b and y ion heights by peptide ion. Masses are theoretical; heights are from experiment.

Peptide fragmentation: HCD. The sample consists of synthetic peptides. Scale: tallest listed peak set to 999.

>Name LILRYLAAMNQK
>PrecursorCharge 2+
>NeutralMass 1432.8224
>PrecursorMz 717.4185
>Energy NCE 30
|m/z (Th)|height|Ion|
|:---|:---|:---|
|147.113|320|y1|
|227.175|150|b2|
|275.171|280|y2|
|389.214|390|y3|
|422.276|20|b7^2|
|457.795|80|b8^2|
|496.361|100|b4|
|520.255|220|y4|
|523.315|30|b9^2|
|547.792|20|y9^2|
|580.336|60|b10^2|
|591.292|210|y5|
|604.334|120|y10^2|
|644.366|30|b11^2|
|659.424|70|b5|
|660.876|30|y11^2|
|662.329|230|y6|
|772.508|350|b6|
|775.413|70|y7|
|843.545|519|b7|
|914.582|759|b8|
|938.476|90|y8|
|1045.623|999|b9|
|1159.666|659|b10|
|1207.662|60|y10|
|1287.724|280|b11|

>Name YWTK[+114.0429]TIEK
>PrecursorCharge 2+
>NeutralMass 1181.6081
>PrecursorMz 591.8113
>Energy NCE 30
|m/z (Th)|height|Ion|
|:---|:---|:---|
|147.113|100|y1|
|276.155|70|y2|
|350.150|230|b2|
|389.239|50|y3|
|417.240|20|y6^2|
|451.198|20|b3|
|490.287|150|y4|
|510.280|100|y7^2|
|732.425|180|y5|
|833.473|999|y6|
|907.467|10|b6|
|1019.552|170|y7|

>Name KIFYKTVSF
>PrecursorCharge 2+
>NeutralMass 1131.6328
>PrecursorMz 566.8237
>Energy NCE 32
|m/z (Th)|height|Ion|
|:---|:---|:---|
|166.086|571|y1|
|242.186|285|b2|
|253.118|999|y2|
|389.255|143|b3|
|453.234|36|y4|
|484.284|36|b8^2|
|552.318|250|b4|
|581.329|464|y5|
|680.413|214|b5|
|744.393|464|y6|
|781.461|71|b6|
|880.529|250|b7|
|891.461|999|y7|
|967.561|107|b8|
|1004.545|250|y8|

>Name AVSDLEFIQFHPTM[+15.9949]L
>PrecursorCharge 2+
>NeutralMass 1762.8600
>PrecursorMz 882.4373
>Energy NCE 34
|m/z (Th)|height|Ion|
|:---|:---|:---|
|132.102|10|y1|
|171.113|999|b2|
|258.145|150|b3|
|279.137|250|y2|
|373.172|509|b4|
|380.185|180|y3|
|477.238|989|y4|
|486.256|140|b5|
|614.297|320|y5|
|615.298|150|b6|
|761.365|230|y6|
|762.367|120|b7|
|875.451|20|b8|
|889.424|210|y7|
|1002.508|270|y8|
|1003.509|90|b9|
|1149.576|290|y9|
|1150.578|130|b10|
|1278.619|190|y10|
|1287.637|20|b11|
|1391.703|40|y11|
|1506.730|20|y12|
|1593.762|60|y13|

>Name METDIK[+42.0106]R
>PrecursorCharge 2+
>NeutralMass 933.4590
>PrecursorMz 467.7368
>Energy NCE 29
|m/z (Th)|height|Ion|
|:---|:---|:---|
|175.119|200|y1|
|261.090|260|b2|
|345.224|110|y2|
|458.309|190|y3|
|573.336|210|y4|
|674.383|999|y5|
|803.426|370|y6|

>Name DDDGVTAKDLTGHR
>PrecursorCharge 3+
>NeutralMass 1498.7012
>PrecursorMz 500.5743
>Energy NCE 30
|m/z (Th)|height|Ion|
|:---|:---|:---|
|175.119|170|y1|
|231.061|539|b2|
|235.627|60|y4^2|
|292.169|60|y5^2|
|312.178|50|y2|
|346.088|130|b3|
|349.683|10|y6^2|
|369.199|310|y3|
|403.110|190|b4|
|413.730|220|y7^2|
|449.249|200|y8^2|
|470.247|460|y4|
|499.773|969|y9^2|
|502.178|30|b5|
|549.307|220|y10^2|
|577.817|749|y11^2|
|583.331|190|y5|
|635.331|999|y12^2|
|692.844|140|y13^2|
|698.358|529|y6|
|826.453|210|y7|
|897.490|110|y8|
|917.385|120|b9|
|998.538|120|y9|
|1030.469|30|b10|

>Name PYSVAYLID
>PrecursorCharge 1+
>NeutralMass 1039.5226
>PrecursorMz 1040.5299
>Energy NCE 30
|m/z (Th)|height|Ion|
|:---|:---|:---|
|247.129|110|y2|
|261.123|569|b2|
|348.155|999|b3|
|447.224|360|b4|
|518.261|719|b5|
|681.324|360|b6|

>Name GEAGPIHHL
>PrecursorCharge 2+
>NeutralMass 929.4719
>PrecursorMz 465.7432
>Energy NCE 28
|m/z (Th)|height|Ion|
|:---|:---|:---|
|132.102|30|y1|
|187.071|999|b2|
|258.108|190|b3|
|269.161|220|y2|
|308.682|490|y5^2|
|315.130|110|b4|
|337.193|490|y6^2|
|372.711|699|y7^2|
|400.196|40|b8^2|
|406.220|360|y3|
|437.233|40|y8^2|
|519.304|80|y4|
|525.267|10|b6|
|616.357|500|y5|
|662.326|30|b7|
|673.378|699|y6|
|744.415|839|y7|
|799.385|40|b8|

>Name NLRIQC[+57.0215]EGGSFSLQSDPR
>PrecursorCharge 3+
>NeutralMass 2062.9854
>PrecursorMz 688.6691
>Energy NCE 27
|m/z (Th)|height|Ion|
|:---|:---|:---|
|175.119|80|y1|
|228.134|40|b2|
|272.172|999|y2|
|313.193|20|b5^2|
|358.190|20|y6^2|
|384.235|50|b3|
|387.199|20|y3|
|393.208|30|b6^2|
|401.706|20|y7^2|
|457.729|30|b7^2|
|474.231|130|y4|
|475.241|40|y8^2|
|486.240|30|b8^2|
|497.319|60|b4|
|514.751|20|b9^2|
|558.267|50|b10^2|
|602.289|270|y5|
|625.378|160|b5|
|675.317|50|b12^2|
|715.373|190|y6|
|785.409|50|b6|
|795.888|30|b14^2|
|802.405|290|y7|
|914.451|90|b7|
|918.937|40|y16^2|
|949.474|100|y8|
|971.473|60|b8|
|1028.494|120|b9|
|1036.506|50|y9|
|1093.527|50|y10|
|1115.526|120|b10|
|1150.549|60|y11|
|1262.595|50|b11|
|1349.627|40|b12|
|1462.711|30|b13|

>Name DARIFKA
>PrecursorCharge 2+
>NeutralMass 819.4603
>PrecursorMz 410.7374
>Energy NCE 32
|m/z (Th)|height|Ion|
|:---|:---|:---|
|187.071|40|b2|
|218.150|170|y2|
|317.705|110|y5^2|
|343.172|709|b3|
|353.224|170|y6^2|
|365.218|30|y3|
|366.214|20|b6^2|
|456.257|689|b4|
|603.325|999|b5|
|634.404|60|y5|
|705.441|10|y6|
|731.420|120|b6|